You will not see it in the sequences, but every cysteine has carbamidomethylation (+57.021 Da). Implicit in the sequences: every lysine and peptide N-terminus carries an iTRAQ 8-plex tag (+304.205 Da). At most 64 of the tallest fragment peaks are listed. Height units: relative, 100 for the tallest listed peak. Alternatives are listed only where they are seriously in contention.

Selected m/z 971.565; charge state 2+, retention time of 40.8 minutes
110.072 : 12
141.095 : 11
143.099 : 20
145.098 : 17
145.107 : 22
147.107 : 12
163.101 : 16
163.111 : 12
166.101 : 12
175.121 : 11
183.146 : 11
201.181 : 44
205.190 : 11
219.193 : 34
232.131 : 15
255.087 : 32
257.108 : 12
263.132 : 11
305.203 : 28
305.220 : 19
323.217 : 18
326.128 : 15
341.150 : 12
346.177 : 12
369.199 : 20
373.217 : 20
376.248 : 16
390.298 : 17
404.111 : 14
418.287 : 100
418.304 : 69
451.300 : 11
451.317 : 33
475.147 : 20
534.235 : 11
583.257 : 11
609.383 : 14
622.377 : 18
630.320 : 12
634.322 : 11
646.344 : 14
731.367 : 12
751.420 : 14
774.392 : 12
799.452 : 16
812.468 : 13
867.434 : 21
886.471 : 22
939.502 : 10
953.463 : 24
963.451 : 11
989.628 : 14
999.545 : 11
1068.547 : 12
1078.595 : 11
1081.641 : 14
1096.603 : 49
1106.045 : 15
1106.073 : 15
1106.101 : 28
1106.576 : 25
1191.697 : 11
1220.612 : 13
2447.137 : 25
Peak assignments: 451.317 -> y1 +K, 622.377 -> y3 +GN, 751.420 -> y4 +E, 989.628 -> b6, 1191.697 -> b8 +SD, 390.298 -> a1
Peptide call: LPFTLLSDEGNK
ID confidence: highly likely
Mods: only the fixed ones
Elemental formula: C74[13C]14H144N20[15N]2O26
Monoisotopic mass: 1941.1033 Da
Intensity explained: 9%
Bond coverage: 4 of 11
Neutral mass: 1941.115 Da
Residues whose order the peaks leave open: L1-L6, S7-D8, G10-N11

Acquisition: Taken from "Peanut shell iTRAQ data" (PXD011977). The biological source of the sample is Arachis hypogaea. Experimental condition: run type: fraction series; material: shell; extract: high-pH reversed-phase peptide fraction; itraq channels: mixed treatment conditions. The proteins had been digested by trypsin. The instrument was TripleTOF 5600.